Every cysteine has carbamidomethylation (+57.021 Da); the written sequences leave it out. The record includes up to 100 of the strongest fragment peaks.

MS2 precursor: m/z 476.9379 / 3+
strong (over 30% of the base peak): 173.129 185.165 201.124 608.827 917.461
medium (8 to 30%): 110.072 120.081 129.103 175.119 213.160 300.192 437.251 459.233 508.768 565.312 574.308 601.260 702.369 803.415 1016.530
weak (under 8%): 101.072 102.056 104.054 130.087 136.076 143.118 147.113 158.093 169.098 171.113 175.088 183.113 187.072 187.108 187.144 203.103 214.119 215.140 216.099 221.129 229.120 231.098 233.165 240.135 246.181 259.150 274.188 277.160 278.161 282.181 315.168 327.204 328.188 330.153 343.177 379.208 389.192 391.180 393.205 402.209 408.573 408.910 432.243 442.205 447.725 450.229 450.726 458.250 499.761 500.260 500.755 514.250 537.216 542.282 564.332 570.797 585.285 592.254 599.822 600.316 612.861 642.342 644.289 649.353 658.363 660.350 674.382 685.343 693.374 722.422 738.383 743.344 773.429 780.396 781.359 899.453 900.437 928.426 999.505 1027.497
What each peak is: 175.12 y1 +R | 274.19 y2 +V | 437.25 y3 +Y | 574.31 y4 +H | 702.37 y5 +Q | 803.42 y6 +T | 402.21 y6^2 | 917.46 y7 +N | 459.23 y7^2 | 1016.53 y8 +V | 508.77 y8^2 | 565.31 y9^2 +L | 608.83 y10^2 +S | 658.36 y11^2 +V | 213.16 b2 +LV | 300.19 b3 +S | 158.09 y1-NH3 | 685.34 y5-NH3 | 343.18 y5-NH3^2 | 393.21 y6-H2O^2 | 899.45 y7-H2O | 900.44 y7-NH3 | 450.23 y7-H2O^2 | 999.51 y8-NH3 | 499.76 y8-H2O^2 | 500.26 y8-NH3^2 | 599.82 y10-H2O^2 | 600.32 y10-NH3^2 | 649.35 y11-H2O^2 | 282.18 b3-H2O | 185.17 a2 | 169.10 VS-H2O internal | 173.13 SL-CO internal | 183.11 SL-H2O internal | 187.11 VS internal | 201.12 SL internal | 214.12 VN internal | 216.10 NT internal | 315.17 VNT internal | 327.20 LVN internal | 101.07 imm Q | 110.07 imm H | 136.08 imm Y | 500.76 y8-NH3^2 13C
Leading candidate: LVSLVNTQHYVR, confident
Formula: C64H105N19O18; Calculated monoisotopic mass: 1427.7885 Da; Mass error: +2.4 ppm; Share of listed intensity explained: 76%; Bonds covered: 11 of 11; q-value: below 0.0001; Protein match: Photorhabdus luminescens subsp. laumondii TTO1 complete genome segment 14/17 (plu3932, Q7N0F8); Protein positions: 188-199; Residues whose order the peaks leave open: none

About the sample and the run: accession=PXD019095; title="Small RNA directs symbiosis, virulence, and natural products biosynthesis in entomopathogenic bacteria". The sample material stems from Photorhabdus laumondii. Enzyme used for proteolysis: trypsin. The instrument was Q Exactive.